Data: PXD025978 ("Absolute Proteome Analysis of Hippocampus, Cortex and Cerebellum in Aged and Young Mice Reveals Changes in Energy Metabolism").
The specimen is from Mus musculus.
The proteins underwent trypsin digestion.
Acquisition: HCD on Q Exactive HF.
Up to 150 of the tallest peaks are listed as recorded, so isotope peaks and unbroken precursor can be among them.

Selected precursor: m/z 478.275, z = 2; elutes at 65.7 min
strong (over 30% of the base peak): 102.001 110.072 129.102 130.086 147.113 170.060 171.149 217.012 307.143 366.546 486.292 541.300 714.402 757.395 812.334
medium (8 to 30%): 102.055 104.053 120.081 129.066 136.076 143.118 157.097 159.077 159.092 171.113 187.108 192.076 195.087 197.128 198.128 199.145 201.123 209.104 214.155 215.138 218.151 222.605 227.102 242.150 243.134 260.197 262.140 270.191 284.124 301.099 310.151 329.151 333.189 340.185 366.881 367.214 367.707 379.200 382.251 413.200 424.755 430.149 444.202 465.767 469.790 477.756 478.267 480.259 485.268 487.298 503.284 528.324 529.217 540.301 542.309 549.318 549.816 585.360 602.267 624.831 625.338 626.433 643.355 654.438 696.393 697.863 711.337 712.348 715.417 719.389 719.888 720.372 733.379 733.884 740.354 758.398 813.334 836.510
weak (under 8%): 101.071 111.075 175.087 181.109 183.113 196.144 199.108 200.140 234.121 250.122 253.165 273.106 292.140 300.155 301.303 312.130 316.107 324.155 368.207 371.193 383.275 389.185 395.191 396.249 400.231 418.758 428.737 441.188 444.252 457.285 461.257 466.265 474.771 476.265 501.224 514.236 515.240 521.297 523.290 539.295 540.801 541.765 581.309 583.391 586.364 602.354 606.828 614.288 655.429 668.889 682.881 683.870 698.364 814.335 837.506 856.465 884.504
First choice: AGIEVPEIK (0.99)
Formula: C43H74N10O14
Matched intensity: 19%
Bonds covered: 7 of 8
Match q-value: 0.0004
From protein: Peptidyl-glycine alpha-amidating monooxygenase (Pam, P97467)
Taxon: Mus musculus
Neutral mass: 954.535 Da
Fragment ions:
101.071: a2
102.055: imm(E)
129.066: b2
129.102: y1-H2O
130.086: y1-NH3
147.113: y1
214.155: a3
242.150: b3
260.197: y2
371.193: b4
486.292: y4
487.298: y4 isotope
585.360: y5
586.364: y5 isotope
696.393: y6-H2O
714.402: y6
884.504: y8